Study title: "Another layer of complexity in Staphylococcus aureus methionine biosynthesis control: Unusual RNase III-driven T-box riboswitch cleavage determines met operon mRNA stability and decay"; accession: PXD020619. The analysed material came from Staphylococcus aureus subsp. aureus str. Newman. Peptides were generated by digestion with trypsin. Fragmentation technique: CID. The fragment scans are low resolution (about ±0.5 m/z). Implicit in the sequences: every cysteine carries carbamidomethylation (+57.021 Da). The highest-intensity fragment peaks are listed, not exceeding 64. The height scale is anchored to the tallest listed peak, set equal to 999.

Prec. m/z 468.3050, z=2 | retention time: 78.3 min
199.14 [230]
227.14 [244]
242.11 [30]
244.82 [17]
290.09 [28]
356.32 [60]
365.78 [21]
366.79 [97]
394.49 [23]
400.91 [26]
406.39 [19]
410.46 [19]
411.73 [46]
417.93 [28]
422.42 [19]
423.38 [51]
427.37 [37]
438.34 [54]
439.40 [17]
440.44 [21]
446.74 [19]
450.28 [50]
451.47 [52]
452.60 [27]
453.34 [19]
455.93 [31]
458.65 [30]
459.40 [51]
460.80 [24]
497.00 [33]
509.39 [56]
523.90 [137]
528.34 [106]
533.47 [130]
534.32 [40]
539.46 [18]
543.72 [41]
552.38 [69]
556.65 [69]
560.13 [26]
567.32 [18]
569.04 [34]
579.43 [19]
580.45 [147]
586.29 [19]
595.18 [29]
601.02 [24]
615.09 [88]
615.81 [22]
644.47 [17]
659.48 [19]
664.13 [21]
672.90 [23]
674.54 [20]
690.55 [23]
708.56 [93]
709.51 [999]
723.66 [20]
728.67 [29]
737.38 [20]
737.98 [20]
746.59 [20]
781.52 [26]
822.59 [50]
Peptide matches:
- LLEAAGLIK[+8.0142], 0.99
Molecular formula: C37[13C]6H78N8[15N]2O12
Explained intensity: 50%
Bond coverage: 6 of 8
From protein: Lipoprotein (NWMN_0428, A0A0H3K722)
Position in protein: 140-148
Precursor neutral mass: 934.595 Da
Residues the ladder does not order: G6-I8
Ion assignments:
438.34	y(4)
509.39	y(5) +A
580.45	y(6) +A
709.51	y(7) +E
822.59	y(8) +L
227.14	b(2) +LL
356.32	b(3) +E
427.37	b(4) +A
781.52	b(8)
199.14	a(2)
459.40	parent-H2O^2
439.40	y(4) M+1